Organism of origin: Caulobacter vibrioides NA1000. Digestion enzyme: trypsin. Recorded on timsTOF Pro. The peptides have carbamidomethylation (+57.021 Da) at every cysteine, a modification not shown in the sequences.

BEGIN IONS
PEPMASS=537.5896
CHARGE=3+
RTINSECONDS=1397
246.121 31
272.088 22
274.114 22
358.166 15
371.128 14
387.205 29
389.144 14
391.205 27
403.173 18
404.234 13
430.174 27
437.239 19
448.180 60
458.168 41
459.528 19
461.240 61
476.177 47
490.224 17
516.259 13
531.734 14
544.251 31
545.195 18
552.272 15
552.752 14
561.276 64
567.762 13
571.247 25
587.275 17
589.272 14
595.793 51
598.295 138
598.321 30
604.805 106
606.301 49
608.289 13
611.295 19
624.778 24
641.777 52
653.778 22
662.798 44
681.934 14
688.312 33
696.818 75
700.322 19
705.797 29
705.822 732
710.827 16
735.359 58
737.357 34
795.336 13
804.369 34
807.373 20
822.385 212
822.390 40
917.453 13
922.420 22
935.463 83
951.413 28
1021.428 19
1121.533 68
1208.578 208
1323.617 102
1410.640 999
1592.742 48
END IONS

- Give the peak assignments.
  {"1410.640": "y13+", "705.822": "y13++", "822.385": "y8+", "1208.578": "y11+", "598.295": "y6+", "604.805": "y11++", "1323.617": "y12+", "935.463": "y9+", "696.818": "y13-H2O++", "1121.533": "y10+", "561.276": "y10++", "461.240": "y5+", "735.359": "y7+", "595.793": "y11-H2O++", "476.177": "internal SDSW", "804.369": "y8-H2O+", "387.205": "internal SWL", "611.295": "b11++", "490.224": "b5+", "552.272": "y10-H2O++", "389.144": "internal DSW", "917.453": "y9-H2O+"}

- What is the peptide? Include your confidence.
  SISDSWLSHHAGGEK [near certain]

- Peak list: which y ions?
  y5, y6, y7, y8, y9, y10, y11, y12 and y13.

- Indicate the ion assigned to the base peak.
  The ion observed at m/z 1410.640 is y13+. It represents the last 13 residues (SDSWLSHHAGGEK), charge 1+.